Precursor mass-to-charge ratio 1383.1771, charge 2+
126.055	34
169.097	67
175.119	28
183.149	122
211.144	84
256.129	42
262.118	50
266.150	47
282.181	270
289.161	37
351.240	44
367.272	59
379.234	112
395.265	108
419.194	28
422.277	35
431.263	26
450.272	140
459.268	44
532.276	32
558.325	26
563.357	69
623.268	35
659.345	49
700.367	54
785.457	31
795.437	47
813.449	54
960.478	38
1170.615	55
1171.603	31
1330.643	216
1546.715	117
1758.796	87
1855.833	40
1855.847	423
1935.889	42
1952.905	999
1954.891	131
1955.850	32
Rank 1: YSPAPIALPPPDTDC[+57.0215]PITAEAEAVGGR (confident, 99%)
PTMs: carbamidomethylation on C15 | Calculated mass: 2764.3378 Da | Error: +0.7 ppm | Residues the ladder does not order: Y1-A4, P5-A7, P11-D12, T13-D14, P16-I17, T18-E20, A21-E22, A23-V24
Fragment matches:
175.119  y1
289.161  y3
459.268  y5
659.345  y7
960.478  y10
1170.615  y12
1330.643  y13
1546.715  y15
1758.796  y17
1855.847  y18
1952.905  y19
419.194  b4
700.367  b7
813.449  b8
1935.889  y19-NH3
795.437  b8-H2O
785.457  a8
169.097  internal-PA
183.149  internal-PI-CO
211.144  internal-PI
256.129  internal-SPA
266.150  internal-PAP
282.181  internal-API
379.234  internal-PAPI
395.265  internal-PIAL
450.272  internal-PAPIA
563.357  internal-PAPIAL
623.268  internal-PPPDTD

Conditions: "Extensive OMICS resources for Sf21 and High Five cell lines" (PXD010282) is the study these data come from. Organisms in this study: Spodoptera frugiperda and Trichoplusia ni. Cleaved with trypsin. Fragments with a clear isotope pattern were recalculated as singly charged ions.